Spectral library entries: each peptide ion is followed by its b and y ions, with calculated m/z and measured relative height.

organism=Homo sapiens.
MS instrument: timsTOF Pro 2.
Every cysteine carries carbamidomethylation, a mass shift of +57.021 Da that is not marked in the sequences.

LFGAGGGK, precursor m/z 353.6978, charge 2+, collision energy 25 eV
> 261.1557 : 54 y3
> 318.1772 : 71 y4
> 389.2183 : 38 b4
> 446.2358 : 69 y6
> 446.2398 : 49 b5
> 593.3042 : 100 y7

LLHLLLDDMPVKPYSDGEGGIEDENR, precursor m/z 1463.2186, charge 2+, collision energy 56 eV
> 533.2314 : 50 y4
> 590.4025 : 100 b5
> 818.5134 : 100 b7
> 889.4010 : 76 y8
> 933.5404 : 84 b8
> 1075.4651 : 37 y10

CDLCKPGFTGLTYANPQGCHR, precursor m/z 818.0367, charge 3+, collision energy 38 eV
> 265.1186 : 72 y4^2
> 377.6743 : 60 y6^2
> 389.1489 : 57 b3
> 434.6958 : 50 y7^2
> 470.2143 : 70 y8^2
> 529.2300 : 77 y4
> 549.1796 : 69 b4
> 551.7460 : 46 y9^2
> 568.7468 : 73 b10^2
> 602.2698 : 65 y10^2
> 625.2888 : 33 b11^2
> 657.2886 : 28 y5
> 675.8127 : 72 b12^2
> 677.2745 : 60 b5
> 754.3413 : 100 y6
> 757.3444 : 72 b13^2
> 792.8629 : 41 b14^2
> 849.8843 : 85 b15^2
> 868.3842 : 42 y7
> 888.4177 : 75 y16^2
> 939.4214 : 45 y8
> 952.4652 : 58 y17^2
> 978.4172 : 15 b8
> 1032.4806 : 32 y18^2
> 1089.0226 : 50 y19^2
> 1102.4847 : 29 y9
> 1136.4863 : 28 b10
> 1203.5323 : 37 y10
> 1249.5704 : 54 b11

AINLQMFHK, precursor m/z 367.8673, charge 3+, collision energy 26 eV
> 284.1717 : 36 y2
> 412.2554 : 75 b4
> 431.2401 : 77 y3
> 459.2367 : 100 y7^2
> 562.2806 : 40 y4
> 690.3392 : 75 y5
> 803.4233 : 75 y6